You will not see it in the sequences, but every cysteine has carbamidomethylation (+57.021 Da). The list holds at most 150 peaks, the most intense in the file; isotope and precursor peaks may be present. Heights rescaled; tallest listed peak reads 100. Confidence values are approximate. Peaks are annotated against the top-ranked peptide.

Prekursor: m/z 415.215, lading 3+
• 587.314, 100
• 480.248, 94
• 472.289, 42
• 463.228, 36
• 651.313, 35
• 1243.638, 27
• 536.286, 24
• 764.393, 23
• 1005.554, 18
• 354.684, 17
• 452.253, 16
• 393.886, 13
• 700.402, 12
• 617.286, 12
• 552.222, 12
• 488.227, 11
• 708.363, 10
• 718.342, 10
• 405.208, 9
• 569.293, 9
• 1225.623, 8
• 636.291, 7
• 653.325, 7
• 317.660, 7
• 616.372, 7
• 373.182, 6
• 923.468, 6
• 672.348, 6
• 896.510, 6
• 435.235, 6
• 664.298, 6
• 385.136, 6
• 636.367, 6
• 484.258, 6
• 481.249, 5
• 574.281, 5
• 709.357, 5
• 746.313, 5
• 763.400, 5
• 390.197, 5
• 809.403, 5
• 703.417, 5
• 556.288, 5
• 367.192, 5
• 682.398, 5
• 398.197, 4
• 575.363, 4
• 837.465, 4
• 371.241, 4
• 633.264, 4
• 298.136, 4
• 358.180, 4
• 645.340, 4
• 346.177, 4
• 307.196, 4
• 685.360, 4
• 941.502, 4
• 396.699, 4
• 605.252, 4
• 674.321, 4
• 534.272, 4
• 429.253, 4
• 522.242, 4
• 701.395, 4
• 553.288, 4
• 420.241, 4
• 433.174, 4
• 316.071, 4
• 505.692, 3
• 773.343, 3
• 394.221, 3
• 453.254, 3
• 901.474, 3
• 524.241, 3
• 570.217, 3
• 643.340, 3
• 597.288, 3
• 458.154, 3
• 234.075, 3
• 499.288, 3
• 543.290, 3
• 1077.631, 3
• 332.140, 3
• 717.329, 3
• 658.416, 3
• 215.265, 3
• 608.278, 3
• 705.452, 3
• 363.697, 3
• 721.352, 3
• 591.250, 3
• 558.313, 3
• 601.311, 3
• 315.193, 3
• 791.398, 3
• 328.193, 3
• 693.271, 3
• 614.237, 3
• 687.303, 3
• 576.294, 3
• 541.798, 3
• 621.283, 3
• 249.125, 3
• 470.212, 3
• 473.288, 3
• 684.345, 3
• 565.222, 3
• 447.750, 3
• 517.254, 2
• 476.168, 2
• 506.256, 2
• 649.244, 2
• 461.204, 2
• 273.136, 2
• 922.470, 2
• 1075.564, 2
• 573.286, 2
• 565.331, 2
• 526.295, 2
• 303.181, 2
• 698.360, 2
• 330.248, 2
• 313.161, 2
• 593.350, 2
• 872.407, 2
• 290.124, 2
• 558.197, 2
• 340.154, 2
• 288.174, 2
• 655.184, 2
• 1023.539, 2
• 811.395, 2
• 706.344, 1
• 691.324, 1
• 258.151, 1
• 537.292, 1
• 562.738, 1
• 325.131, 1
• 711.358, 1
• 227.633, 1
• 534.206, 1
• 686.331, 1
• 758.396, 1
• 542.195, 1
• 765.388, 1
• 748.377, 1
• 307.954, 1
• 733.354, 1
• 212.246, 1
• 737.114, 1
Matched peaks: 435.235 y3, 536.286 y4, 651.313 y5, 764.393 y6, 901.474 y7, 480.248 b3, 708.363 b5, 354.684 b5^2+, 809.403 b6, 405.208 b6^2+, 371.241 y3-CH4SO, 472.289 y4-CH4SO, 587.314 y5-CH4SO, 700.402 y6-CH4SO, 1023.539 y8-CH4SO, 463.228 b3-NH3, 576.294 b4-NH3, 691.324 b5-NH3, 791.398 b6-H2O, 396.699 b6-NH3^2+, 315.193 a2, 452.253 a3, 393.886 precursor-CH4SO^3+, 1243.638 precursor, 394.221 precursor-CH4SO^3+ isotope, 453.254 a3 isotope, 473.288 y4-CH4SO isotope, 481.249 b3 isotope, 537.292 y4 isotope
Candidate: RWHIDTIM[Oxidation]R - 99%
PTMs: oxidation on M8
Intensity explained: 53%
Bonds covered: 5 of 8
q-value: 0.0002
From protein: AP-1 complex subunit gamma-1 (Ap1g1, P22892)
Position in protein: 416-424
Protein's organism: Mus musculus
Observed mass: 1242.623 Da
Stretches of unproven order: R1-W2, I7-R9

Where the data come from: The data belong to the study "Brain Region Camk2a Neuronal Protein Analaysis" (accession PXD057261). Origin (species): Mus musculus. Recorded for this sample: extract: BONCAT-labelled protein enrichment (DBCO beads). The protease here was trypsin. Data were collected on timsTOF Pro.